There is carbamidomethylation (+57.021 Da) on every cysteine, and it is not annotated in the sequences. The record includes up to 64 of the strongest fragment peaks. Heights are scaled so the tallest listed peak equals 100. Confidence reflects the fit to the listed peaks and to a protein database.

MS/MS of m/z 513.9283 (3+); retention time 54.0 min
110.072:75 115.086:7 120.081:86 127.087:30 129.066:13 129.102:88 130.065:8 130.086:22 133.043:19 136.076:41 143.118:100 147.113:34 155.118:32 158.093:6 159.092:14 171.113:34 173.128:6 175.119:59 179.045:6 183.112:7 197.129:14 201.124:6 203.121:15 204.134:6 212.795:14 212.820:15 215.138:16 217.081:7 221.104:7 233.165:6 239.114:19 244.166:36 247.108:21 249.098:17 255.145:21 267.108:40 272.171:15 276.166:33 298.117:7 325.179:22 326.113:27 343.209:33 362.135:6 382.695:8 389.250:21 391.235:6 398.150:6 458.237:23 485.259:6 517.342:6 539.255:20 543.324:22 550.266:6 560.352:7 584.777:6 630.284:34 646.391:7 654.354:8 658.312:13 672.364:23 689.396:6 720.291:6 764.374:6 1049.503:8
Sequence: QYSETELEK[Carbamyl]ITR, probability 40%; anything else, probability 60%
Precursor neutral mass: 1538.763 Da
What each peak is: {"175.119": "y1", "276.166": "y2", "389.250": "y3", "560.352": "y4", "689.396": "y5", "158.093": "y1-NH3", "543.324": "y4-NH3", "672.364": "y5-NH3", "362.135": "b3-NH3", "136.076": "imm. Y"}

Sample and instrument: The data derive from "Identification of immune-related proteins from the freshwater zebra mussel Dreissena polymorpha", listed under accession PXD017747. Source species: Dreissena polymorpha. Digestion enzyme: trypsin. Instrument for these spectra: Q Exactive HF.